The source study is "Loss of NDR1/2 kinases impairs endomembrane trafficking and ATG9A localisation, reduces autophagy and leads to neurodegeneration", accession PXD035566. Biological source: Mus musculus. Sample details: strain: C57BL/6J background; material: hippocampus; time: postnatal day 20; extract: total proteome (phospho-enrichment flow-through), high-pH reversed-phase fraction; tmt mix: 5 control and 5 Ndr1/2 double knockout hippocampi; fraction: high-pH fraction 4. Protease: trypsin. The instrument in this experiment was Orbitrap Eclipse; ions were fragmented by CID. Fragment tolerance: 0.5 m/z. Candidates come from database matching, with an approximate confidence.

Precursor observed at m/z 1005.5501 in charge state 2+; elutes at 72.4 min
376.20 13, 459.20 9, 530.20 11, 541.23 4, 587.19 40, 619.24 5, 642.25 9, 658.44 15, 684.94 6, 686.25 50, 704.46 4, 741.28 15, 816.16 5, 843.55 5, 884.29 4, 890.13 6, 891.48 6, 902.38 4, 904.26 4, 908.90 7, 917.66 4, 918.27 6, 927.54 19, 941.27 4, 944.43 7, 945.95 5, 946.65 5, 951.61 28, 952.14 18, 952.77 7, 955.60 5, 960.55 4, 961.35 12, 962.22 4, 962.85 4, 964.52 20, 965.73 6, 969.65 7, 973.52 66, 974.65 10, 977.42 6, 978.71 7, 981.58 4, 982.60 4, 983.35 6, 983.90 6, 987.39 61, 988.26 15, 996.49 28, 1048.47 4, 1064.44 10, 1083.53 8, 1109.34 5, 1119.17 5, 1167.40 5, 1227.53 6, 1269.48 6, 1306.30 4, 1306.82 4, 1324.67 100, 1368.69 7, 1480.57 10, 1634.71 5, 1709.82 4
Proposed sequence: (tmt)-AASAGVPYHGEVPVSLAR
Match confidence: 99%
Mods: a TMT 6/10/11-plex tag on the N-terminus | Calculated monoisotopic mass: 2009.0897 Da | Error: -2.0 ppm | Bond coverage: 10 of 17 | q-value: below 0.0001 | Protein match: Spectrin beta chain (Sptbn2, Q68FG2) | Order not shown by the fragments: A2-S3, G10-E11, P13-R18
What each peak is: 459.20 (b3) | 530.20 (b4) | 587.19 (b5) | 642.25 (y6) | 658.44 (a6) | 686.25 (b6) | 741.28 (y7) | 927.54 (y9) | 996.49 (precursor-H2O^2) | 1064.44 (y10) | 1083.53 (b9) | 1227.53 (y11) | 1269.48 (b11) | 1324.67 (y12) | 1368.69 (b12) | 1480.57 (y14) | 1709.82 (y17)